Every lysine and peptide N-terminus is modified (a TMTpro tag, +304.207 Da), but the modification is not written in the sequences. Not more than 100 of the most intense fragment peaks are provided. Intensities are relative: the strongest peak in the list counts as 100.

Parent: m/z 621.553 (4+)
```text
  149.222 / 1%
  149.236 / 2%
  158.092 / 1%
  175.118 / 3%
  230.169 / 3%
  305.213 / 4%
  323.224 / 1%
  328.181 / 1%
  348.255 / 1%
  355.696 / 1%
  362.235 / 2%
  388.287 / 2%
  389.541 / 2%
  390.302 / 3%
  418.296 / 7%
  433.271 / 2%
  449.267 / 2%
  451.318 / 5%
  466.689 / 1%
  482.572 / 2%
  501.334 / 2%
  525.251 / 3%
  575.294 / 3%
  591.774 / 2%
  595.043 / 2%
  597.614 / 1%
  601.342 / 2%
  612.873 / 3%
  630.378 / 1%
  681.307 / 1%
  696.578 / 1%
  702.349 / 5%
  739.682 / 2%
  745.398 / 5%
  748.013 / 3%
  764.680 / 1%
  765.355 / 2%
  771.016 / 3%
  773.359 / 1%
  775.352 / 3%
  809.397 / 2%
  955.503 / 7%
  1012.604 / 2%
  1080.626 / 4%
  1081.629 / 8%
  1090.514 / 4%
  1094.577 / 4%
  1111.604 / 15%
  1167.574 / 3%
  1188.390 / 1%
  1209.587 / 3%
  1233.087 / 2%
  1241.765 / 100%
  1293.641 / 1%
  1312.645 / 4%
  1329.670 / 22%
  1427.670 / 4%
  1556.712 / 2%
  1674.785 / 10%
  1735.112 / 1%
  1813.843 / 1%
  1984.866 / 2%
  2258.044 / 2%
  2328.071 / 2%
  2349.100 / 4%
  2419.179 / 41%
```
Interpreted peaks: [(175.118, "y1 +R"), (702.349, "y7"), (955.503, "y9 +PR"), (1111.604, "y10 +R"), (1329.670, "y11 +W[Dioxidation]"), (525.251, "y13 3+ +ED"), (1674.785, "y14 +T"), (418.296, "b1 +L"), (809.397, "b4 +M[Oxidation]ED"), (158.092, "y1-NH3"), (1094.577, "y10-NH3"), (1312.645, "y11-NH3"), (1427.670, "y12-NH3"), (1556.712, "y13-NH3"), (501.334, "b2-CH4SO"), (630.378, "b3-CH4SO"), (745.398, "b4-CH4SO"), (1090.514, "b7-CH4SO"), (390.302, "a1"), (305.213, "whole tag")]
Possible identities:
- LM[Oxidation]EDTEDW[Dioxidation]RPRPGTGQSR [40%]

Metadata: The material is from Mus musculus. The sample: strain: C57BL/6J; genotype: wild type; mixed in run: ages 6, 15, 24 and 30 months. The peptides result from digestion with trypsin. The mass spectrometer was Orbitrap Fusion Lumos.